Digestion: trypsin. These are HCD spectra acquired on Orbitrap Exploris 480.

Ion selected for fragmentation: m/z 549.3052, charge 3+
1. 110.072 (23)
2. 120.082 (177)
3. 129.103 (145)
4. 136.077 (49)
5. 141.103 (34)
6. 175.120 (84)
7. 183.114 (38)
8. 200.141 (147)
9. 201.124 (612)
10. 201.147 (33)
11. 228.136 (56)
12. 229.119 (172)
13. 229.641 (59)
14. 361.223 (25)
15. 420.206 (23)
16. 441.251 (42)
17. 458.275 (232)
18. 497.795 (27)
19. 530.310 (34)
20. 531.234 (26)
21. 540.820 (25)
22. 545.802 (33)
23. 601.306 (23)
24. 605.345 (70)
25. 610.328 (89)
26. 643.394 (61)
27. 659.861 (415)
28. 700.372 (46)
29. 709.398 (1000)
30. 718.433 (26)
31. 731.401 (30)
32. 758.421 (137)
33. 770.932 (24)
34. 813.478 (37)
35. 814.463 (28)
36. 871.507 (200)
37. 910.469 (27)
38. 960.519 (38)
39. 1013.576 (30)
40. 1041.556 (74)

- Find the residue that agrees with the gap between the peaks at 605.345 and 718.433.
  A gap of 113.088 fits leucine or isoleucine (L/I), residue mass 113.084.

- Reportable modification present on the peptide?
  No modification to report.

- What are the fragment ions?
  [(709.40, "y12++"), (201.12, "a2"), (659.86, "y11++"), (458.28, "y4"), (120.08, "Imm-F"), (229.12, "b2"), (610.33, "y10++"), (175.12, "y1"), (1041.56, "b9"), (605.35, "y5"), (229.64, "y4++"), (441.25, "y4-NH3"), (545.80, "y9++"), (910.47, "b8-H2O"), (718.43, "y6"), (361.22, "y3")]

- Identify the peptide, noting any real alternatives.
  DIVVERESLFPSVR
Estimated confidence: 0.99
Another precursor seems to contribute: NIIDLGLNAR (2+), giving b2 228.14, y5 530.31, y6 643.39, y7 758.42, y8 871.51